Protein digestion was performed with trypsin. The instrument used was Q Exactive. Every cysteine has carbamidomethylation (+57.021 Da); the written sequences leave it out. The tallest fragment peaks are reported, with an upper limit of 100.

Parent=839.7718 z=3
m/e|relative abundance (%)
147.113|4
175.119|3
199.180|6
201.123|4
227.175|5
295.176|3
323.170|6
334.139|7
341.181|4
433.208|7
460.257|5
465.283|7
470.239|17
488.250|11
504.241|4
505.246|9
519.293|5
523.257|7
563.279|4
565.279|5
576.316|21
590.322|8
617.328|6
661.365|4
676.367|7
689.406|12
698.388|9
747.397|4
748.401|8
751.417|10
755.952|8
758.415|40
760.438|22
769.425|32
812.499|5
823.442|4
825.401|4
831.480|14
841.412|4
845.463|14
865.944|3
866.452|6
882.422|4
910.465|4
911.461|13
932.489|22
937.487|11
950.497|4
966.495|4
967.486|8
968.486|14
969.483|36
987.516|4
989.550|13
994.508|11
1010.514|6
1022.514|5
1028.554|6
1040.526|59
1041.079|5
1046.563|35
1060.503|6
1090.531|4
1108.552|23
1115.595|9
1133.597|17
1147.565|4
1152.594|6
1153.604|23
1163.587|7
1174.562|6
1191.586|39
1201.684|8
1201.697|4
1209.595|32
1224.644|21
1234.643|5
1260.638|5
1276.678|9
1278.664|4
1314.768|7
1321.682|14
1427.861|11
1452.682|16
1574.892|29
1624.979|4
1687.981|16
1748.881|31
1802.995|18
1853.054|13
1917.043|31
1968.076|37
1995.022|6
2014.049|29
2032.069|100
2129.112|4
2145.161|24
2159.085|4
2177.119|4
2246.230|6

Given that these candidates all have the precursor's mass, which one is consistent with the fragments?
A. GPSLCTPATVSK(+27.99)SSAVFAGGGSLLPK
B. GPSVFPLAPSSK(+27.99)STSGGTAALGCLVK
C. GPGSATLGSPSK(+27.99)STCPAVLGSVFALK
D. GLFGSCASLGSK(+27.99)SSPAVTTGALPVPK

Option B: GPSVFPLAPSSK(+27.99)STSGGTAALGCLVK. Matched b and y fragment ions: 1 for A, 19 for B, 3 for C and 2 for D.

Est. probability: 90%
Assignments: 147.11 -> y1, 519.29 -> y4, 576.32 -> y5, 689.41 -> y6, 760.44 -> y7, 831.48 -> y8, 989.55 -> y10, 1046.56 -> y11, 1133.60 -> y12, 1234.64 -> y13, 1321.68 -> y14, 1748.88 -> y18, 910.47 -> y19(2+), 2177.12 -> y22, 341.18 -> b4, 488.25 -> b5, 698.39 -> b7, 769.43 -> b8, 1040.53 -> b11, 1028.55 -> y11-18, 1115.60 -> y12-18, 865.94 -> y18-18(2+), 323.17 -> b4-18, 470.24 -> b5-18, 751.42 -> b8-18, 460.26 -> a5, 866.45 -> y18-18(2+) M+1